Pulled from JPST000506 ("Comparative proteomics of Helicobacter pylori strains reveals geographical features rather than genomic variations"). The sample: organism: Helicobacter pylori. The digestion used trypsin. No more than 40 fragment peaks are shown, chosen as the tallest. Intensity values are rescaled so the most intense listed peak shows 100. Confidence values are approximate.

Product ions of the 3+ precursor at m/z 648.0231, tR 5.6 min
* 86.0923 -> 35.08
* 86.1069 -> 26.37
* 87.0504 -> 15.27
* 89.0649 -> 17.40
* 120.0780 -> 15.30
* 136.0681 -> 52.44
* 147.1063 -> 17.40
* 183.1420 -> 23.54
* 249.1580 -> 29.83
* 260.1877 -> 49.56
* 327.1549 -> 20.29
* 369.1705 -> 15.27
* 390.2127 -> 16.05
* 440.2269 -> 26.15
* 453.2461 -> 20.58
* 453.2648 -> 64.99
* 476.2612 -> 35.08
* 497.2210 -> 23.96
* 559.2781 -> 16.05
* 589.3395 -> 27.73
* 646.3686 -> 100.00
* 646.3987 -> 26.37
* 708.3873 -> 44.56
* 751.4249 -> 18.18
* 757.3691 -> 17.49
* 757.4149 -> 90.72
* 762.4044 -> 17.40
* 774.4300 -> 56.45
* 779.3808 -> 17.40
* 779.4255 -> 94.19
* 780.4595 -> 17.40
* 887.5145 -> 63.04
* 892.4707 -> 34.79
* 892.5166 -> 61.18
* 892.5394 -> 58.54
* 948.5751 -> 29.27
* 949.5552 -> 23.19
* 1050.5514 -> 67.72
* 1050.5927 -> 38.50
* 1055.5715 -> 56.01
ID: PLIEPSAAIYLQGLTDLK - 90%
Monoisotopic mass: 1941.0823 Da
Backbone bonds with an ion: 7 of 17
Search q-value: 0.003
Peak identities:
* 86.0923 -> 35.08 (unknown)
* 86.1069 -> 26.37 (unknown)
* 87.0504 -> 15.27 (unknown)
* 89.0649 -> 17.40 (unknown)
* 120.0780 -> 15.30 (unknown)
* 136.0681 -> 52.44 (unknown)
* 147.1063 -> 17.40 (unknown)
* 183.1420 -> 23.54 (unknown)
* 249.1580 -> 29.83 (unknown)
* 260.1877 -> 49.56 (unknown)
* 327.1549 -> 20.29 (unknown)
* 369.1705 -> 15.27 (unknown)
* 390.2127 -> 16.05 (unknown)
* 440.2269 -> 26.15 (unknown)
* 453.2461 -> 20.58 (unknown)
* 453.2648 -> 64.99 (b4)
* 476.2612 -> 35.08 (unknown)
* 497.2210 -> 23.96 (unknown)
* 559.2781 -> 16.05 (unknown)
* 589.3395 -> 27.73 (unknown)
* 646.3686 -> 100.00 (y6)
* 646.3987 -> 26.37 (unknown)
* 708.3873 -> 44.56 (b7)
* 751.4249 -> 18.18 (unknown)
* 757.3691 -> 17.49 (unknown)
* 757.4149 -> 90.72 (unknown)
* 762.4044 -> 17.40 (unknown)
* 774.4300 -> 56.45 (y7)
* 779.3808 -> 17.40 (unknown)
* 779.4255 -> 94.19 (b8)
* 780.4595 -> 17.40 (unknown)
* 887.5145 -> 63.04 (y8)
* 892.4707 -> 34.79 (unknown)
* 892.5166 -> 61.18 (b9)
* 892.5394 -> 58.54 (unknown)
* 948.5751 -> 29.27 (unknown)
* 949.5552 -> 23.19 (unknown)
* 1050.5514 -> 67.72 (unknown)
* 1050.5927 -> 38.50 (unknown)
* 1055.5715 -> 56.01 (b10)